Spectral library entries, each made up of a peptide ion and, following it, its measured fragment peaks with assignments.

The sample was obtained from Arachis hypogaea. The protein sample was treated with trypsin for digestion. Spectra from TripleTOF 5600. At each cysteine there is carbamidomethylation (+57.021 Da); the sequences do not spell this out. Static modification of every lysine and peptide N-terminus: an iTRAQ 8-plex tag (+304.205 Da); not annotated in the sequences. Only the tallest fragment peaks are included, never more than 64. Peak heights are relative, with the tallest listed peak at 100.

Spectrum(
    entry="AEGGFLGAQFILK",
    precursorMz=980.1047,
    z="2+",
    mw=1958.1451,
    x=[143.104, 145.101, 147.112, 161.113, 175.120, 201.178, 201.188, 219.195, 233.133, 255.087, 257.095, 259.098, 304.169, 305.211, 365.160, 376.257, 377.197, 418.307, 433.268, 451.319, 490.270, 504.269, 505.297, 533.300, 539.315, 546.351, 562.311, 564.385, 564.416, 620.372, 625.268, 677.476, 693.441, 738.403, 749.374, 766.386, 766.409, 802.452, 820.487, 830.476, 830.500, 879.513, 894.008, 897.447, 936.492, 962.518, 971.055, 971.572, 1007.535, 1052.407, 1135.593, 1135.633, 1184.637, 1192.507, 1192.595, 1193.061, 1282.653, 1282.696, 1290.682, 1297.726, 1395.789, 1411.776, 1412.825, 1957.989],
    relInt=[29, 36, 16, 15, 25, 38, 27, 63, 15, 21, 25, 100, 25, 43, 16, 38, 15, 21, 32, 83, 16, 15, 20, 17, 17, 17, 15, 16, 23, 16, 16, 21, 31, 23, 15, 21, 23, 21, 27, 33, 25, 31, 16, 16, 27, 15, 15, 15, 28, 21, 39, 16, 19, 36, 29, 48, 16, 23, 15, 15, 18, 18, 16, 70],
    annotation=["", "", "", "", "", "", "", "", "", "", "", "", "", "whole tag", "", "", "", "", "", "y1", "", "", "b2", "", "", "", "b3", "", "", "", "", "y3", "", "a5", "", "", "b5", "", "", "", "", "", "", "", "b7", "", "p-H2O^2+", "p-NH3^2+", "b8", "", "b9", "", "", "", "", "", "b10", "", "", "", "", "", "", ""]
)
Probability: 99%

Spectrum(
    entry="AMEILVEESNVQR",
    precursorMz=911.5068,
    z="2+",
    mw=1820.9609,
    x=[136.078, 141.097, 143.107, 147.110, 175.123, 200.130, 201.189, 203.186, 219.193, 221.198, 253.086, 255.083, 255.094, 257.095, 259.092, 305.212, 323.220, 342.190, 376.250, 384.174, 396.173, 404.286, 434.260, 451.323, 462.267, 507.287, 550.388, 570.344, 591.302, 603.323, 636.314, 636.342, 692.353, 713.324, 732.380, 749.430, 846.489, 861.379, 861.414, 862.493, 862.524, 902.506, 902.985, 903.470, 960.471, 961.528, 1073.564, 1074.590, 1120.571, 1131.615, 1131.658, 1132.641, 1186.641, 1186.689, 1191.615, 1305.704, 1315.643, 1315.737, 1446.688, 1446.728, 1446.781, 1821.825, 1821.949, 1822.002],
    relInt=[2, 2, 2, 2, 5, 2, 4, 1, 4, 1, 2, 3, 2, 2, 3, 3, 1, 1, 8, 2, 1, 2, 2, 2, 1, 4, 1, 1, 2, 3, 5, 2, 2, 1, 2, 2, 1, 1, 3, 2, 1, 2, 2, 2, 3, 2, 4, 1, 2, 2, 5, 2, 3, 2, 1, 1, 2, 2, 2, 5, 3, 3, 100, 28],
    annotation=["", "", "", "", "", "", "", "", "", "", "", "", "", "", "", "whole tag", "", "", "b1", "", "", "", "", "", "", "b2", "", "", "", "y5", "", "b3", "", "", "", "b4", "", "", "y7", "b5", "", "", "p-NH3^2+", "", "y8", "", "y9", "", "", "", "", "", "y10", "", "", "", "", "", "", "y12", "", "", "", ""]
)
Probability: 99%

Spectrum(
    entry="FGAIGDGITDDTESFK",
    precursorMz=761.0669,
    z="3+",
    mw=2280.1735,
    x=[136.076, 138.038, 140.057, 141.098, 143.103, 145.106, 147.113, 160.092, 162.097, 171.079, 186.107, 188.113, 189.089, 201.184, 203.184, 217.083, 219.192, 221.197, 246.147, 255.082, 255.096, 259.097, 261.107, 300.129, 305.214, 314.094, 314.106, 332.108, 415.149, 420.237, 451.311, 451.331, 451.346, 452.262, 452.279, 509.298, 522.357, 552.349, 580.319, 580.347, 598.375, 598.401, 627.357, 665.416, 685.390, 685.411, 686.435, 693.400, 693.429, 750.446, 767.460, 796.448, 814.455, 865.451, 865.483, 915.480, 922.455, 922.492, 922.524, 922.549, 1035.579, 1035.622, 1246.613, 1251.651],
    relInt=[18, 19, 11, 21, 20, 44, 15, 11, 12, 13, 12, 11, 11, 73, 25, 29, 54, 23, 18, 16, 18, 99, 14, 10, 28, 10, 11, 21, 16, 17, 82, 27, 12, 11, 52, 41, 11, 21, 57, 88, 34, 16, 12, 13, 14, 45, 10, 26, 32, 13, 12, 10, 21, 21, 35, 11, 22, 100, 14, 11, 18, 13, 12, 11],
    annotation=["", "", "", "", "", "", "", "", "", "", "", "", "", "", "", "", "", "", "", "", "", "", "", "", "whole tag", "", "", "int. TDD", "", "", "y1", "", "", "", "b1", "b2", "", "a3", "", "b3", "y2", "", "", "", "", "y3", "", "", "b4", "b5", "", "y4-H2O", "y4", "", "b6", "", "", "b7", "", "", "b8", "", "y8", "b10"]
)
Probability: 99%

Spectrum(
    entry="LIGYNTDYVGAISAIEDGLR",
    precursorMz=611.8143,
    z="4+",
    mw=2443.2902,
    x=[131.083, 136.078, 137.079, 141.100, 143.104, 145.106, 147.110, 166.104, 175.120, 191.088, 193.101, 195.129, 201.185, 216.100, 219.196, 235.151, 251.103, 255.084, 259.094, 302.099, 305.211, 311.174, 314.107, 327.129, 345.227, 357.153, 390.302, 397.170, 417.314, 418.295, 418.314, 434.252, 443.224, 451.321, 460.254, 462.214, 503.395, 531.382, 538.353, 566.250, 571.289, 588.399, 588.430, 589.278, 589.304, 650.326, 702.367, 702.399, 723.456, 751.450, 751.478, 773.415, 860.428, 860.466, 861.444, 865.511, 973.550, 1063.555, 1063.586, 1081.595, 1101.603, 1102.562, 1198.613, 1200.656],
    relInt=[8, 81, 7, 13, 10, 18, 13, 35, 27, 94, 10, 16, 19, 9, 11, 8, 11, 9, 17, 5, 16, 8, 6, 5, 63, 6, 19, 8, 8, 100, 21, 9, 6, 16, 18, 6, 6, 46, 8, 5, 8, 41, 7, 20, 35, 5, 14, 21, 9, 16, 15, 14, 33, 31, 8, 17, 5, 9, 15, 28, 18, 7, 7, 5],
    annotation=["", "Imm-Y", "", "", "", "", "", "", "y1", "", "", "", "", "int. NT", "", "", "", "", "", "int. EDG", "", "", "", "", "y3", "", "a1", "", "", "b1", "", "", "y4-NH3", "", "y4", "", "a2", "b2", "", "", "y5-H2O", "b3", "", "", "y5", "", "y6", "", "", "", "b4", "y7", "", "y8", "", "b5", "y9", "", "b7-H2O", "b7", "y11", "", "", "y12"]
)
Probability: 99%